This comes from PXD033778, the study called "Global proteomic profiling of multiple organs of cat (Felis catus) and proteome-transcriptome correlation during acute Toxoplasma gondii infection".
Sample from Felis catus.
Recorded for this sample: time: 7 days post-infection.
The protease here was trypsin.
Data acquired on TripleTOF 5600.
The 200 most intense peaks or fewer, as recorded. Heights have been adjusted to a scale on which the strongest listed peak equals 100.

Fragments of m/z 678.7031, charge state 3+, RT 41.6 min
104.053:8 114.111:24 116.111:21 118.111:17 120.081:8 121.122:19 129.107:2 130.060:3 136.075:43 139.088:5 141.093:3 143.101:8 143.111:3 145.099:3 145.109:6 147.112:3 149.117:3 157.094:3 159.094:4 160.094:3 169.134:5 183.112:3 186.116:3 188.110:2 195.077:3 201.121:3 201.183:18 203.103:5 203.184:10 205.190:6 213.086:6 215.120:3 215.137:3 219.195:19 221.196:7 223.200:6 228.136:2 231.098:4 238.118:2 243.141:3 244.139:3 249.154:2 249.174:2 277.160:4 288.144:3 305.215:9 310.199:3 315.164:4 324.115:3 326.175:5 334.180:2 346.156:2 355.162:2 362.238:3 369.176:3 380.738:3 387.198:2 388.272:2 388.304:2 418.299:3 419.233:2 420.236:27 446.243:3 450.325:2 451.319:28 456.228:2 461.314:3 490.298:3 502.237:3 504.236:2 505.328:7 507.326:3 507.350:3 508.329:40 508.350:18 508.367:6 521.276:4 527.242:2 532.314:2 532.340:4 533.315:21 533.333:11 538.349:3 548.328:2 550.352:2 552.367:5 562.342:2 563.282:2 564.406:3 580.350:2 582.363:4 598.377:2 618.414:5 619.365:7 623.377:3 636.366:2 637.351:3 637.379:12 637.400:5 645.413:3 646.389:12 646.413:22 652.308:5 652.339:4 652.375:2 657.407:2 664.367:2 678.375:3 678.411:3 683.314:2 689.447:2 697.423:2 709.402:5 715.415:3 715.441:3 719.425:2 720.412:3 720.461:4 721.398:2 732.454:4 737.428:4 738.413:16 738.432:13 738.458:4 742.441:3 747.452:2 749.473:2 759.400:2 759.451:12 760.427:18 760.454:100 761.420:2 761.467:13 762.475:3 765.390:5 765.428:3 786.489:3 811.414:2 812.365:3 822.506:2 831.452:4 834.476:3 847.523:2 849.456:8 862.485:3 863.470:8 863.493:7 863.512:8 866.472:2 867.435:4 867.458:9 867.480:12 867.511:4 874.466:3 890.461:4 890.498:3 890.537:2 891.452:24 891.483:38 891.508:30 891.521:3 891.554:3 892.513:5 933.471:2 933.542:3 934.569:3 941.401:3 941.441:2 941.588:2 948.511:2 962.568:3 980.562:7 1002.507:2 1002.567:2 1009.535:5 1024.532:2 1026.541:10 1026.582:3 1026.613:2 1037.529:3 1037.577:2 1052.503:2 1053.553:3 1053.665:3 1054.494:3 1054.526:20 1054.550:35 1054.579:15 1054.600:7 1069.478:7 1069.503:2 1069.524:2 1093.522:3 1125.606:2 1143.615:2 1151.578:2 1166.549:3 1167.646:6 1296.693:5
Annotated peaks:
451.319,y1
508.350,y2
637.379,y3
738.432,y4
867.480,y5
980.562,y6
1143.615,y7
420.236,b1
533.315,b2
646.413,b3
760.454,b4
891.483,b5
1054.550,b6
1167.646,b7
1296.693,b8
619.365,y3-H2O
720.412,y4-H2O
721.398,y4-NH3
849.456,y5-H2O
1125.606,y7-H2O
742.441,b4-H2O
874.466,b5-NH3
1037.529,b6-NH3
505.328,a2
618.414,a3
732.454,a4
203.103,internal-ET-CO
213.086,internal-ET-H2O
228.136,internal-LN
231.098,internal-ET
104.053,M immonium
136.075,Y immonium
305.215,cleaved tag
114.111,tag reporter
116.111,tag reporter
118.111,tag reporter
121.122,tag reporter
What it could be:
- [iTRAQ8plex]-DLLNMYIETEGK[iTRAQ8plex], probability 0.99
Modified residues: an iTRAQ 8-plex tag on the N-terminus and an iTRAQ 8-plex tag on K12
Theoretical neutral mass: 2033.0965 Da
Mass error: -4.4 ppm
Explained intensity: 43%
Backbone bonds with an ion: 11 of 11
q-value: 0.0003
Species: Felis catus
Precursor neutral mass: 2033.087 Da
Residues the ladder does not order: none